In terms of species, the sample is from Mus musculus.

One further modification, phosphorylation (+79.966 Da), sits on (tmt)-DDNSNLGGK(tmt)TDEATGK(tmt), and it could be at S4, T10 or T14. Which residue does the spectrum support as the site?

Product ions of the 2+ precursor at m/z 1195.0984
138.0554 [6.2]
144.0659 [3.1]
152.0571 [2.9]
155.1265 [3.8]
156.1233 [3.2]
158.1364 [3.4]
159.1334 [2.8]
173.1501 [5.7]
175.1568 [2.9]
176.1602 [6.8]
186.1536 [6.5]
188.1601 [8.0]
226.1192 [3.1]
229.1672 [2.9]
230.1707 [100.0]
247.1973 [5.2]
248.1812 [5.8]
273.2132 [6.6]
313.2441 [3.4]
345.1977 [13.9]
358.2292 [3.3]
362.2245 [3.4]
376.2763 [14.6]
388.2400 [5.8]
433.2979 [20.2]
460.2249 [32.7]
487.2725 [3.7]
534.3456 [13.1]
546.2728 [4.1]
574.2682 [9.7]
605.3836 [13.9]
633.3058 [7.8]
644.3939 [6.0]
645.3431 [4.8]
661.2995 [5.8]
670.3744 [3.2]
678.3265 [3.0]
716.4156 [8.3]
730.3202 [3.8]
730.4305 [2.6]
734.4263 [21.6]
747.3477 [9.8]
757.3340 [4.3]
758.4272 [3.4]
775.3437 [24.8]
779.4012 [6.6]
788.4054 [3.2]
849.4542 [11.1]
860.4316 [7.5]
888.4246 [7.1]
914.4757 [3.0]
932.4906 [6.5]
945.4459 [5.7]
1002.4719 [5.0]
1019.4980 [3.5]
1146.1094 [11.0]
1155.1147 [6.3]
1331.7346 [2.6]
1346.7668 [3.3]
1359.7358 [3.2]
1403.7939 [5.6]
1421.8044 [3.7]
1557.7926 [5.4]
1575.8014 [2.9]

The modification must be on T10, not on T14, to fit y3 at 534.3456, y4 at 605.3836 and y5 at 734.4263. The ions b4 at 661.2995, b5 at 775.3437 and b6 at 888.4246 fit T10 and not S4. The site of modification is T10; the peptide is (tmt)-DDNSNLGGK(tmt)T(ph)DEATGK(tmt).

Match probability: 99%
Fragment ions: intact tag 230.1707 | b1 345.1977 | y1 376.2763 | y2 433.2979 | b2 460.2249 | y3 534.3456 | a3 546.2728 | b3 574.2682 | y4 605.3836 | a4 633.3058 | b4 661.2995 | y5-18 716.4156 | y5 734.4263 | a5 747.3477 | b5-18 757.3340 | b5 775.3437 | b11-98(2+) 779.4012 | y6 849.4542 | a6 860.4316 | b6 888.4246 | y7-98 932.4906 | b7 945.4459 | b8 1002.4719 | precursor-98(2+) 1146.1094 | a9 1331.7346 | y9-98 1346.7668 | b9 1359.7358 | y10-98 1403.7939 | b11-98 1557.7926